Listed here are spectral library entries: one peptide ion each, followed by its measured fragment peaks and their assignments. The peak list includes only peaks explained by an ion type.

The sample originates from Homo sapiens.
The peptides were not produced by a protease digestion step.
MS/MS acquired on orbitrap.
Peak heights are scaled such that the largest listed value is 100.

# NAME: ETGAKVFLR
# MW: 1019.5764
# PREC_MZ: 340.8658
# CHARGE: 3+
74.061=27 "Imm-T" / 84.045=36 "Imm-E-H2O" / 84.081=29 "Imm-K-NH3" / 86.097=30 "Imm-L/I"
101.071=11 "int(GA-CO)" / 102.056=13 "a1+" / 120.081=47 "Imm-F" / 129.067=7 "int(GA)"
175.119=35 "y1+" / 200.141=7 "int(AK)" / 203.103=3 "a2+" / 213.087=14 "b2-H2O+"
218.139=4 "y3++" / 257.161=5 "int(GAK)" / 271.178=6 "y2-NH3+" / 288.203=40 "y2+"
356.229=10 "int(GAKV)" / 367.240=8 "y6++" / 418.243=4 "y3-NH3+" / 435.272=100 "y3+"
534.340=94 "y4+" / 568.309=7 "b6-H2O+" / 645.406=20 "y5-NH3+" / 662.434=56 "y5+"
790.494=83 "y7+" / 891.542=16 "y8+"
Posterior probability: 0.99

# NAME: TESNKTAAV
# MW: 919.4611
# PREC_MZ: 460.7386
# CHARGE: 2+
72.080=33 "Imm-V" / 74.061=27 "a1+" / 84.045=5 "Imm-E-H2O" / 84.082=19 "Imm-K-NH3"
102.055=7 "Imm-E" / 118.087=43 "y1+" / 143.082=2 "int(AA)" / 145.098=5 "int(TA-CO)"
171.113=4 "y2-H2O+" / 173.092=5 "int(TA)" / 189.124=20 "y2+" / 203.103=100 "a2+"
213.087=4 "b2-H2O+" / 226.119=2 "int(TAA-H2O)" / 231.098=52 "b2+" / 243.145=2 "int(NK)"
244.127=2 "int(TAA)" / 312.166=2 "int(SNK-H2O)" / 330.178=10 "int(SNK)" / 357.675=2 "b7-H2O++"
372.224=6 "int(KTAA)" / 431.226=8 "int(SNKT)" / 451.732=2 "p-H2O++" / 471.288=2 "y5-H2O+"
489.303=6 "y5+" / 560.270=2 "b5+" / 603.340=7 "y6+" / 661.326=3 "b6+"
672.364=3 "y7-H2O+" / 690.380=54 "y7+" / 714.335=5 "b7-H2O+" / 732.348=7 "b7+"
801.409=2 "y8-H2O+" / 803.388=7 "b8+" / 819.418=2 "y8+"
Posterior probability: 0.99